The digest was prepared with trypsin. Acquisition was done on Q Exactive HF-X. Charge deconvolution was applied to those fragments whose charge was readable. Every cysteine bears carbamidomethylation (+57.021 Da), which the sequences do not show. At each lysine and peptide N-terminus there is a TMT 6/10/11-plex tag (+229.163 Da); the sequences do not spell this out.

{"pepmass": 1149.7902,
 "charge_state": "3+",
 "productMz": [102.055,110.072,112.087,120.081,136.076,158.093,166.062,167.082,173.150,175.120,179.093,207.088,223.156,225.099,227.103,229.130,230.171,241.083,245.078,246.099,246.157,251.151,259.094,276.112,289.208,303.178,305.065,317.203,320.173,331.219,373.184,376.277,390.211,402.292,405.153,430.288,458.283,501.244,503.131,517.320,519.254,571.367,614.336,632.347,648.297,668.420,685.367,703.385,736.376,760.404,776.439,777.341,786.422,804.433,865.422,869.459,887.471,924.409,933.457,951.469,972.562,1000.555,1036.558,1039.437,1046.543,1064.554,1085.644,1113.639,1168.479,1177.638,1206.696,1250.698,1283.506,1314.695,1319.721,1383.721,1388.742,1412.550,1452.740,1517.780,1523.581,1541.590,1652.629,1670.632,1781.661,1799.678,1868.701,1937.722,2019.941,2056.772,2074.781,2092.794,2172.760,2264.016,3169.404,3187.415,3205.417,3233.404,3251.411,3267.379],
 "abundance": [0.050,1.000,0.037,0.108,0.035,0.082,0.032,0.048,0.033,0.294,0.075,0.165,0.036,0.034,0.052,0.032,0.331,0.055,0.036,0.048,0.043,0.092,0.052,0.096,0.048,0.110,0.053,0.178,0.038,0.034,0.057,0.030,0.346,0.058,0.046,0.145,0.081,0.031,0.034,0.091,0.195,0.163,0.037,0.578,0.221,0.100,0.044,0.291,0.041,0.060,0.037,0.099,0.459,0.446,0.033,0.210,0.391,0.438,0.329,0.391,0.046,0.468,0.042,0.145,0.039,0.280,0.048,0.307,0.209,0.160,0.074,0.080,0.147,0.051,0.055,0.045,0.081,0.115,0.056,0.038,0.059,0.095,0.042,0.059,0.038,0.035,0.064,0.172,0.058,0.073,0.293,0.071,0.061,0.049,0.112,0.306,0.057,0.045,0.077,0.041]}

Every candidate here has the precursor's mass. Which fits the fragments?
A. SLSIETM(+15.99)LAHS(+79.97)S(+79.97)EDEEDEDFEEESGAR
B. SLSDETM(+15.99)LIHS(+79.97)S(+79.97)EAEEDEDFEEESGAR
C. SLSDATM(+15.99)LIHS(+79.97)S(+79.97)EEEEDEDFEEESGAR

Answer: C
The b and y ions that match come to 16 for A, 17 for B and 25 for C.

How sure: confident
Marked peaks: E immonium 102.055, H immonium 110.072, R-NH3 immonium 112.087, F immonium 120.081, y1-NH3 158.093, y1 175.120, int. IH-CO 223.156, y2-NH3 229.130, tag ion 230.171, int. EE-H2O 241.083, int. ED 245.078, y2 246.157, int. IH 251.151, int. EE 259.094, a1 289.208, y3 303.178, int. HS(+79.97) 305.065, b1 317.203, y4-NH3 373.184, y4 390.211, a2 402.292, b2 430.288, y5-H2O 501.244, b3 517.320, y5 519.254, b4-H2O 614.336, b4 632.347, y6 648.297, b5 703.385, a6 776.439, y7 777.341, b6-H2O 786.422, b6 804.433, b7-CH4SO 887.471, y8 924.409, b7-H2O 933.457, b7 951.469, b8-CH4SO 1000.555, a8 1036.558, y9 1039.437, b8-H2O 1046.543, b8 1064.554, b9-CH4SO 1113.639, y10 1168.479, b9 1177.638, b10-CH4SO 1250.698, y11 1283.506, b10 1314.695, b11-H3PO4 1383.721, y12 1412.550, y13-H2O 1523.581, y13 1541.590, y14-H2O 1652.629, y14 1670.632, y15-H2O 1781.661, y15 1799.678, y16-H3PO4 1868.701, y18-H3PO4 2172.760